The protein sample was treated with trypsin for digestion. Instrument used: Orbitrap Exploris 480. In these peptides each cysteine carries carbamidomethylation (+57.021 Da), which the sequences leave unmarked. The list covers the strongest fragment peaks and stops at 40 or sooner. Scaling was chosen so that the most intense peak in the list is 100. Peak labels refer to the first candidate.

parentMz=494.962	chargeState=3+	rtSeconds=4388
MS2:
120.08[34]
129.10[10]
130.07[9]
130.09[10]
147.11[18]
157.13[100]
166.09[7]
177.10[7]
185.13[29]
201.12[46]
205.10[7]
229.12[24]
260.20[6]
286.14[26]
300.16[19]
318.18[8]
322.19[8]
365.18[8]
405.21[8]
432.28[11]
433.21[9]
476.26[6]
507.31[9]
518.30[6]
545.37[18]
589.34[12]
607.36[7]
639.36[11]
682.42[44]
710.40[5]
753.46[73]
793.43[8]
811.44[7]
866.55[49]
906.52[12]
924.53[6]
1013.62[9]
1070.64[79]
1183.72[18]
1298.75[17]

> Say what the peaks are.
147.11 → y1
260.20 → y2
432.28 → y4
545.37 → y5
682.42 → y6
753.46 → y7
866.55 → y8
1013.62 → y9
507.31 → y9 2+
1070.64 → y10
1183.72 → y11
1298.75 → y12
185.13 → b2
300.16 → b3
129.10 → y1-H2O
130.09 → y1-NH3
157.13 → a2
177.10 → int GF-CO
201.12 → int LD-CO
205.10 → int GF
229.12 → int LD
286.14 → int DLG
318.18 → int LGF
322.19 → int IAH
433.21 → int DLGF
120.08 → Imm-F

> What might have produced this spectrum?
ALDLGFIAHLATIK, probability 0.99

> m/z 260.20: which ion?
The peak at m/z 260.20 is the ion y2, which here means the last 2 residues (IK), charge 1+.

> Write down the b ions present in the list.
b2 and b3.

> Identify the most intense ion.
The annotation at m/z 157.13 is a2, which stands for the first 2 residues (AL), charge 1+, minus CO.

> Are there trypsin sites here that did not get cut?
None present.